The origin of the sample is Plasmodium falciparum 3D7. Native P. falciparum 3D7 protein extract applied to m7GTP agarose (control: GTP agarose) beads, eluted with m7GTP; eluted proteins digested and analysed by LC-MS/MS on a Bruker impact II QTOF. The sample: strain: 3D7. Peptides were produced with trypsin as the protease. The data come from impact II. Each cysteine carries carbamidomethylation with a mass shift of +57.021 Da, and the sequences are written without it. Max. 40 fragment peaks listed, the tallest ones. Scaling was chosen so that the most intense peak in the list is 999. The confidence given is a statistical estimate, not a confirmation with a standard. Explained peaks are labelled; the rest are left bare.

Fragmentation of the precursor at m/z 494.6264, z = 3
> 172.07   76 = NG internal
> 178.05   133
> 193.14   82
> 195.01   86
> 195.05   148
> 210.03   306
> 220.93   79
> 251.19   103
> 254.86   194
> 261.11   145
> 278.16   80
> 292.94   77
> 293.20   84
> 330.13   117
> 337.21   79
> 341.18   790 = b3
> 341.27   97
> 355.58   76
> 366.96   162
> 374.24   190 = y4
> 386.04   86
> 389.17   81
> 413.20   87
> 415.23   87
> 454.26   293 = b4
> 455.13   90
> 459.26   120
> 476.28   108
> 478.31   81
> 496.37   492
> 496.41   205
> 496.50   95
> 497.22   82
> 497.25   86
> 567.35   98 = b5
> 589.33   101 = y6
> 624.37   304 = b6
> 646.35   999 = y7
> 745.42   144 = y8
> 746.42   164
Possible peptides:
- [Acetyl]-LGQILGLVGTNGIGK 90%
Chemical formula: C66H116N18O20; Theoretical neutral mass: 1480.8613 Da; Precursor mass error: -2.7 ppm; Organism: Plasmodium falciparum; Neutral mass: 1480.857 Da; Residues whose order the peaks leave open: L1-Q3, T10-N11, G12-K15